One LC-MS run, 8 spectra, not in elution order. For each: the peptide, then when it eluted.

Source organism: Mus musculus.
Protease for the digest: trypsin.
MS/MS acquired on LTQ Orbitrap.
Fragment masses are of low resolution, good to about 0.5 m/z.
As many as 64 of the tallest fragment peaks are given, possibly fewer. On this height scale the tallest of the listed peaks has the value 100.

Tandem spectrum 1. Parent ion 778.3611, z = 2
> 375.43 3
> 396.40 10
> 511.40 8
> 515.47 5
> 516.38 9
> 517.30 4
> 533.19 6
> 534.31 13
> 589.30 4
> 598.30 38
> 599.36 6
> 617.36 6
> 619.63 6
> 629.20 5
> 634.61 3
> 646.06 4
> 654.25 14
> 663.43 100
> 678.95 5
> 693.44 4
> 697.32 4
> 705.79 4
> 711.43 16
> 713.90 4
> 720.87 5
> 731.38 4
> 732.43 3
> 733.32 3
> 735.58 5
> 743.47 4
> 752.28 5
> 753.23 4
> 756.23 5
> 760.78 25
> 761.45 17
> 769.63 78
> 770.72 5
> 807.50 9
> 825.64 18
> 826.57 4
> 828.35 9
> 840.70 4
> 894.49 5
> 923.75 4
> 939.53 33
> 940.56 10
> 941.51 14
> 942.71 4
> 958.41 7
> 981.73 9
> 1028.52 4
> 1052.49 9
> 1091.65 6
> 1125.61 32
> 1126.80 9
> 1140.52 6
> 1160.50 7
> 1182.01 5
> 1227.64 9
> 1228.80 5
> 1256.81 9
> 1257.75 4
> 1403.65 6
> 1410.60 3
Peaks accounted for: y3 +NEK[Label:13C(6)] 396.40; y4 +D 511.40; y5 +S 598.30; y6 +L 711.43; y7 +N 825.64; y8 +N 939.53; y9 +W 1125.61; b5 617.36; b6 +N 731.38; b8 +NL 958.41; b10 +SD 1160.50; b12 +NE 1403.65; y7-H2O 807.50; b7-NH3 828.35; b8-NH3 941.51; b9-NH3 1028.52; a5 589.30; y10 or b11-H2O 1256.81; precursor-H2O^2+ 769.63; y7 13C 826.57; b8-NH3 13C 942.71; y9 13C 1126.80
Possible peptides:
* LGEMWNNLSDNEK[Label:13C(6)]	secure, 99%
Recorded at 43.9 min

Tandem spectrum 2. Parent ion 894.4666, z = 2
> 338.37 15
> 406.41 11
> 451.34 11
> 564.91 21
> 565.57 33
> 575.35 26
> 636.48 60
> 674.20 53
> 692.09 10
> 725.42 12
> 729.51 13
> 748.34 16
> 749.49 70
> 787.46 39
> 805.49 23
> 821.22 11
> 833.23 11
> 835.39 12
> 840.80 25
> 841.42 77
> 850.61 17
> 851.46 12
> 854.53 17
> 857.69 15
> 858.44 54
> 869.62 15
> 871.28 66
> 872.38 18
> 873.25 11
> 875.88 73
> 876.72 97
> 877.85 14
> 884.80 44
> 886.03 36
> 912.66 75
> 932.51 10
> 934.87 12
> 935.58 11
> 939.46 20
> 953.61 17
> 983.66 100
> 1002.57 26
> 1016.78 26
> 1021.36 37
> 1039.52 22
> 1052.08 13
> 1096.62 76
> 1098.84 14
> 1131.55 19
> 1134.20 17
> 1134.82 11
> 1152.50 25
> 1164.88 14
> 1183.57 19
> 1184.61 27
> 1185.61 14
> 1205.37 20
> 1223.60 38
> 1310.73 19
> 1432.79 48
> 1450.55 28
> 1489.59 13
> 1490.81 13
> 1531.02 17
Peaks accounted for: y3 +GQK[Label:13C(6)] 338.37; y4 +I 451.34; y5 +N 565.57; y6 +A 636.48; y7 +L 749.49; y8 +Y 912.66; y9 +A 983.66; y10 +I 1096.62; y12 +DV 1310.73; y14 +GY 1531.02; b7 805.49; b9 +AY 1039.52; b10 +L 1152.50; b11 +A 1223.60; b5-H2O 575.35; b6-H2O 674.20; b7-H2O 787.46; b8-H2O 858.44; b13-H2O 1432.79
Possible peptides:
* EQGYDVIAYLANIGQK[Label:13C(6)]	secure, 99%
Recorded at 84.4 min

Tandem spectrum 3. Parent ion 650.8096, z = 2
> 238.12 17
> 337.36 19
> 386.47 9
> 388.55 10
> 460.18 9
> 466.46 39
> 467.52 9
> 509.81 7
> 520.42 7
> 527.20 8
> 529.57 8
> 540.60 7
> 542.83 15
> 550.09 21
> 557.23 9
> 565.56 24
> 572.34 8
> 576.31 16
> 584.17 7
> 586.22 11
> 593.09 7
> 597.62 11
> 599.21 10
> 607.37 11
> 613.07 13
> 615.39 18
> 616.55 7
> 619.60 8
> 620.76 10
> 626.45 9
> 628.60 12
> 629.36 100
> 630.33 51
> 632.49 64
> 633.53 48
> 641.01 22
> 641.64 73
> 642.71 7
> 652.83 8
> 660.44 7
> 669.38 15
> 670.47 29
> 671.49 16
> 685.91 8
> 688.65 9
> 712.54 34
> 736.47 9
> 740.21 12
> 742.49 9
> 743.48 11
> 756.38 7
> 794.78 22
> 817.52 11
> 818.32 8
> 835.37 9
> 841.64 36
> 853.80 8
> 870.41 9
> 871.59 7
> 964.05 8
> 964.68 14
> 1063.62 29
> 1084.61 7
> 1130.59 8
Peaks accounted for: y3 +VGR[Label:13C(6)] 337.36; y4 +E 466.46; y5 +V 565.56; y6 +F 712.54; y7 +E 841.64; y9 +NE 1084.61; b4 460.18; b6 +EF 736.47; b7 +V 835.37; b8 +E 964.68; b9 +V 1063.62; b5-NH3 572.34; b7-H2O 817.52; precursor-H2O^2+ 641.64; y4 13C 467.52
Possible peptides:
* SENEEFVEVGR[Label:13C(6)]	secure, 99%
Recorded at 32.0 min

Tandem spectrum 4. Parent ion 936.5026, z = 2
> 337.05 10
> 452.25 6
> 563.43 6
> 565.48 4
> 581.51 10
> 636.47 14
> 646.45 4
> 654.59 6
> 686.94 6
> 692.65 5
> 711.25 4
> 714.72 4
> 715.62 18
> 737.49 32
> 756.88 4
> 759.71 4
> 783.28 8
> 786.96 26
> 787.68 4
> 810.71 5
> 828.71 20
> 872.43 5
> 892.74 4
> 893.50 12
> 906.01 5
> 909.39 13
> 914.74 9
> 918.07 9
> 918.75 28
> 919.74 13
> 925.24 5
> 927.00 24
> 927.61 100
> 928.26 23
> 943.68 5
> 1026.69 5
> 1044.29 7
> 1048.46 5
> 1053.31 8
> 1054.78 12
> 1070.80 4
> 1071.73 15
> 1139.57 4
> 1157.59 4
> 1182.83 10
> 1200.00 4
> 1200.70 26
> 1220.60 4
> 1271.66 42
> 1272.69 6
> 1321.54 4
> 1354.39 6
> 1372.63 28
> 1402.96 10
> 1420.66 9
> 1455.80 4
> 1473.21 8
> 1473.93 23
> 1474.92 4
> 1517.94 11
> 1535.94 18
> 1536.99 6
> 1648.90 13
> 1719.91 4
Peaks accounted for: y4 452.25; y5 +E 581.51; y6 +K[Label:13C(6)] 715.62; y7 +I 828.71; y8 +D 943.68; y9 +Q 1071.73; y10 +E 1200.70; y11 +A 1271.66; y11^2+ 636.47; y12 +T 1372.63; y12^2+ 686.94; y13 +T 1473.93; y13^2+ 737.49; y14^2+ +V 786.96; b11 1157.59; b13 +K[Label:13C(6)]E 1420.66; b14 +D 1535.94; b15 +I 1648.90; b16 +A 1719.91; y5-H2O 563.43; y7-H2O 810.71; y9-NH3 1054.78; y10-H2O 1182.83; y13-H2O 1455.80; b7-H2O 654.59; b10-H2O 1026.69; b11-H2O 1139.57; b13-H2O 1402.96; b14-H2O 1517.94; precursor-H2O^2+ 927.61; y11 13C 1272.69; y13 13C 1474.92; b14 13C 1536.99
Possible peptides:
* EGIVTTAEQDIK[Label:13C(6)]EDIAK[Label:13C(6)]	secure, 99%
Recorded at 59.2 min

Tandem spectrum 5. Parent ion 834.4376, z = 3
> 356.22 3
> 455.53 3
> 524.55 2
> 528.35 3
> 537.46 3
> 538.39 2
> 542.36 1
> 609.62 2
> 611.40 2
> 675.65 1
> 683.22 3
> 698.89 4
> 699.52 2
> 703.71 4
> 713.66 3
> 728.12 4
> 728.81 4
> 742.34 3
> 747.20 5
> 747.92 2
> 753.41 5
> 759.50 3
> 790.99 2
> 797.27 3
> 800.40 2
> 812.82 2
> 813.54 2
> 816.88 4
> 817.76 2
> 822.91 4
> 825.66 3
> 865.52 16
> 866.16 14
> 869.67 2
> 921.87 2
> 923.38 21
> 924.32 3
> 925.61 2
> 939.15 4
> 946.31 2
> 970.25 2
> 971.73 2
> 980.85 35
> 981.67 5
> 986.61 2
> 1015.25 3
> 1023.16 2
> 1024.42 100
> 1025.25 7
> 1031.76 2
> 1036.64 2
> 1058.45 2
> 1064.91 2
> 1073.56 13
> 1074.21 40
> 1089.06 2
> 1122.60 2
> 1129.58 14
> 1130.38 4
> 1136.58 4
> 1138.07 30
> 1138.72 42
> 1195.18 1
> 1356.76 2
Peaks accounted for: y6 728.81; y13^2+ 703.71; y16^2+ +PQV 865.52; y17^2+ +D 923.38; y19^2+ +SD 1024.42; y20^2+ +V 1073.56; y21^2+ +E 1138.07; b4 455.53; y7-H2O 825.66; y8 or y18^2+ 980.85
Possible peptides:
* LLEVSDDPQVLAVAAHDVGEYVR[Label:13C(6)]	secure, 99%
Recorded at 83.2 min

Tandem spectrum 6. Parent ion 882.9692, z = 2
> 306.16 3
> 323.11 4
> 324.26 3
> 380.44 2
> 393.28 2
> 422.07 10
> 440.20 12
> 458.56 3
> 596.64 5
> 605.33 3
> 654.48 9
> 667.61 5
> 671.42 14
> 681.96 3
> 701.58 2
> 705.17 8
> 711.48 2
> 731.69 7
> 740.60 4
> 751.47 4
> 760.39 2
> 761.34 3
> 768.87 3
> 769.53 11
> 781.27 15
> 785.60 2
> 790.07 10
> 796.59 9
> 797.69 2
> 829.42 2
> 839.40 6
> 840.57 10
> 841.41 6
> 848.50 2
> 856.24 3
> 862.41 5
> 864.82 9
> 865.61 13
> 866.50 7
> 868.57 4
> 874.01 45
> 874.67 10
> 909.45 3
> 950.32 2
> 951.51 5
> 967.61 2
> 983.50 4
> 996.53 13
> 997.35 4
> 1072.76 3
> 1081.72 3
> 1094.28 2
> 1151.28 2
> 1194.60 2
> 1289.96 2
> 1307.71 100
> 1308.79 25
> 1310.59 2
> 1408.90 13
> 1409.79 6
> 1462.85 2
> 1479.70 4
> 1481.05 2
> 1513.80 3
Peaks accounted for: y4 380.44; y6 +SE 596.64; y7 +A 667.61; y8 +E 796.59; y10 +SL 996.53; y13 +PDV 1307.71; y13^2+ 654.48; y14 +T 1408.90; y14^2+ 705.17; y15^2+ +A 740.60; y16^2+ +V 790.07; b5 458.56; b8 +PDV 769.53; b16 1513.80; y13-H2O 1289.96; y15-NH3 1462.85; y16-H2O^2+ 781.27; b5-H2O 440.20; b8-H2O 751.47; precursor-H2O^2+ 874.01; y8 13C 797.69; y10 13C 997.35; y13 13C 1308.79; y14 13C 1409.79
Possible peptides:
* VSVATPDVSLEASEGAVK[Label:13C(6)]	secure, 99%
Recorded at 44.7 min

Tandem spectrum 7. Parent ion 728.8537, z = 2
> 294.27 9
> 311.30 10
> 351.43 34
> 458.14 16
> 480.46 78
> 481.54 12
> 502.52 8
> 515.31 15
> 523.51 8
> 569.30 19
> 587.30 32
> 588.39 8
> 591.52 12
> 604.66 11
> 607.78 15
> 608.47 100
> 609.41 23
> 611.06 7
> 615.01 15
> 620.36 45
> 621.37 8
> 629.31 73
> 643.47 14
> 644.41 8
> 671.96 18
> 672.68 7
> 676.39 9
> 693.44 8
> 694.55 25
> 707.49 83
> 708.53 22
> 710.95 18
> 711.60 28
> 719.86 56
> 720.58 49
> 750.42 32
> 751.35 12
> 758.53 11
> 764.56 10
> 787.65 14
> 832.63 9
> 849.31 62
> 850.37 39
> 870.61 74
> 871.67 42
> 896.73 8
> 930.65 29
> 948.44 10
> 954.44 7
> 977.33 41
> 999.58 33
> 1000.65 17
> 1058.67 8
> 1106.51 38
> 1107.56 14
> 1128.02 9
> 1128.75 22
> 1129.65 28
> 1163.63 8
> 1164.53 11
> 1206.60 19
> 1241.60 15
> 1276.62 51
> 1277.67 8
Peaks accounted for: y2 +IR[Label:13C(6)] 294.27; y3 +G 351.43; y4 +E 480.46; y5 +Q 608.47; y6 +V 707.49; y7 +Y 870.61; y8 +E 999.58; y9 +E 1128.75; y10^2+ +Q 629.31; y11^2+ +E 693.44; b4 458.14; b5 +E 587.30; b6 +Y 750.42; b7 +V 849.31; b8 +Q 977.33; b9 +E 1106.51; b10 +G 1163.63; b11 +I 1276.62; b3-H2O 311.30; b5-H2O 569.30; precursor-H2O^2+ 719.86; y4 13C 481.54; b5 13C 588.39; y5 13C 609.41; y6 13C 708.53; b6 13C 751.35; b7 13C 850.37; y7 13C 871.67; y8 13C 1000.65; b9 13C 1107.56; b11 13C 1277.67
Possible peptides:
* AEQEEYVQEGIR[Label:13C(6)]	secure, 99%
Recorded at 27.1 min

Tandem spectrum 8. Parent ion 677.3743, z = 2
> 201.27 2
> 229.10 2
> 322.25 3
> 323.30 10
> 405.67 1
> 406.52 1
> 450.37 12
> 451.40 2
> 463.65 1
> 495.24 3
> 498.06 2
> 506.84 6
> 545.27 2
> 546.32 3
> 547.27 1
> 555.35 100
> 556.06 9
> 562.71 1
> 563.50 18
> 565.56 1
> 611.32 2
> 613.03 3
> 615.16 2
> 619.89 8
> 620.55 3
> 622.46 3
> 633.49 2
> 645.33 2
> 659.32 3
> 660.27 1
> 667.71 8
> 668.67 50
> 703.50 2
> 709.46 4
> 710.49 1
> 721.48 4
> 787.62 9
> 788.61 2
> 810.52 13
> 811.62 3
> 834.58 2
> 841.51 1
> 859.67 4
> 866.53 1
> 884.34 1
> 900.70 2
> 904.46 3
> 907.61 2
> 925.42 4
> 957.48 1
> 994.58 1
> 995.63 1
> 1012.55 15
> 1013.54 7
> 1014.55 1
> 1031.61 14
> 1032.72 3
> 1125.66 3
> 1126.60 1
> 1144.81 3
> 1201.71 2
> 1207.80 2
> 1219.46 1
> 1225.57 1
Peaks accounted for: y3 +LGK[Label:13C(6)] 323.30; y5 +GD 495.24; y7 +PE 721.48; y8 +L 834.58; y10^2+ +LR[Label:13C(6)] 555.35; y11^2+ +D 613.03; b5 633.49; b7 +PE 859.67; b9 +GD 1031.61; b10 +L 1144.81; b11 +G 1201.71; precursor-H2O^2+ 668.67; b9 13C 1032.72
Possible peptides:
* EDLR[Label:13C(6)]LPEGDLGK[Label:13C(6)]	secure, 99%
Recorded at 37.4 min